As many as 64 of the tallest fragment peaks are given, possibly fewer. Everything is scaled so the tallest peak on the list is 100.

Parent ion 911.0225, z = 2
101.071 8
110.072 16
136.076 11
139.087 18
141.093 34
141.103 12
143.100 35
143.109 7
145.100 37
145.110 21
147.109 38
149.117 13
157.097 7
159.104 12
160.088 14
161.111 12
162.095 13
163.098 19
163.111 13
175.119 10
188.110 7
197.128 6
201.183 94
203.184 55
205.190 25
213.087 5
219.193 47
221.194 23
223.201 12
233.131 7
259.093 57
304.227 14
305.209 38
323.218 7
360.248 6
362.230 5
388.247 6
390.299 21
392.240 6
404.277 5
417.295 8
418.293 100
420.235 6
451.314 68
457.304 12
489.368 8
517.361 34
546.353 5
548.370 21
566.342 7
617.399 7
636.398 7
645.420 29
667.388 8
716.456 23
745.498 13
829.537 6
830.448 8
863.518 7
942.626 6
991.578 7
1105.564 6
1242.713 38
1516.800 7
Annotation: 451.314 = y1; 566.342 = y2; 667.388 = y3; 830.448 = y4; 1105.564 = y6; 418.293 = b1; 517.361 = b2; 645.420 = b3; 716.456 = b4; 863.518 = b5; 991.578 = b6; 390.299 = a1; 489.368 = a2; 101.071 = Q immonium; 136.076 = Y immonium; 305.209 = whole tag
Proposed peptide: (+304.21)-LVQAFQYTDK(+304.21) - 0.99
Mods: an iTRAQ 8-plex tag on the N-terminus and an iTRAQ 8-plex tag on K10; Elemental formula: C70[13C]14H133N19[15N]2O23; Calculated mass: 1820.0294 Da; Mass error: +0.6 ppm; Intensity explained: 31%; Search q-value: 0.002; From protein: Peroxiredoxin-4 (PRDX4, Q13162); Position in protein: 231-240; Residues whose order the peaks leave open: none

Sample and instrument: Origin (species): Homo sapiens. Sample details: material: uterosacral ligament connective tissue. Enzyme used for proteolysis: trypsin. Analysis was carried out on Q Exactive.